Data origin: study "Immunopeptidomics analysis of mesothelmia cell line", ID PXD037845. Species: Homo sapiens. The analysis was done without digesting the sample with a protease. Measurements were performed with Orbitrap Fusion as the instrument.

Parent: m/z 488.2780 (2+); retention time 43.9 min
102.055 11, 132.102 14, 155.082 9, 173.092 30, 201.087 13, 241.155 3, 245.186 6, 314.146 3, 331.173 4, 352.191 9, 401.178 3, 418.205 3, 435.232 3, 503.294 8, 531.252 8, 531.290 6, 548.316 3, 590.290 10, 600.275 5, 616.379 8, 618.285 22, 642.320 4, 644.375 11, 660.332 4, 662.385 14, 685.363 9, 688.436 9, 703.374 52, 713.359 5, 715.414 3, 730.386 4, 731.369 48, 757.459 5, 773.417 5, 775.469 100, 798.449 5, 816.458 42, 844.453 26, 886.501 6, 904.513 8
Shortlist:
- AESSRSLLI (confidence 0.99)
Mods: none; Molecular formula: C41H74N12O15; Calculated monoisotopic mass: 974.5397 Da; Bonds covered: 7 of 8; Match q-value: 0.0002; Protein match: Dedicator of cytokinesis protein 7 (DOCK7, Q96N67); Protein's organism: Homo sapiens; Precursor neutral mass: 974.541 Da
Fragment ions:
775.47,y7
703.37,a7
731.37,b7
816.46,a8
173.09,a2
844.45,b8
618.29,b6
132.10,y1
201.09,b2
102.06,E immonium
590.29,a6
688.44,y6
904.51,y8
531.25,b5
886.50,y8-H2O
245.19,y2
713.36,b7-H2O
600.28,b6-H2O
757.46,y7-H2O
331.17,internal-SSR
418.21,internal-SSRS